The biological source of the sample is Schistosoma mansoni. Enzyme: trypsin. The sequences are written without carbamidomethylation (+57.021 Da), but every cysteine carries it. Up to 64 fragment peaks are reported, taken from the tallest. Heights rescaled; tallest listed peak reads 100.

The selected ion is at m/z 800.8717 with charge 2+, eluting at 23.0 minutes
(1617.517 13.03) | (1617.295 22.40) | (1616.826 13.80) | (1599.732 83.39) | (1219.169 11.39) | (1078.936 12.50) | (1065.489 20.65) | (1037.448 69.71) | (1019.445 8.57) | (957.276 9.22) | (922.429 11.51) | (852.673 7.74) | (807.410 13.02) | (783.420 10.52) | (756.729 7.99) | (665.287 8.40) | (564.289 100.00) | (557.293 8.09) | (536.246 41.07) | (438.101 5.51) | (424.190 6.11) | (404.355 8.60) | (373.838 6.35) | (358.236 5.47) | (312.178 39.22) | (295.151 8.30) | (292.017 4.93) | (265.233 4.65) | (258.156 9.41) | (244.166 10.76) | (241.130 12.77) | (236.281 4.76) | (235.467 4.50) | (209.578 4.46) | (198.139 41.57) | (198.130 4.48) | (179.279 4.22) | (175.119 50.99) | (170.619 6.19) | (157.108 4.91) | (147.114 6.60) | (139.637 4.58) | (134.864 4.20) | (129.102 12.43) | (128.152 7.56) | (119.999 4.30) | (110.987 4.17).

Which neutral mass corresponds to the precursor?
1599.729 Da [(m/z − 1.00728) × 2].

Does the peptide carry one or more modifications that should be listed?
No reportable modification.

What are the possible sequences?
#1 TRYDEEKDFNQR (99%)

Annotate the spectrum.
157.108 (y_1-H2O); 175.119 (y_1); 241.130 (b_2-NH3); 258.156 (b_2); 536.246 (b_4); 564.289 (y_4); 665.287 (b_5); 807.410 (y_6); 922.429 (b_7); 1019.445 (b_8-H2O); 1037.448 (b_8); 1065.489 (y_8)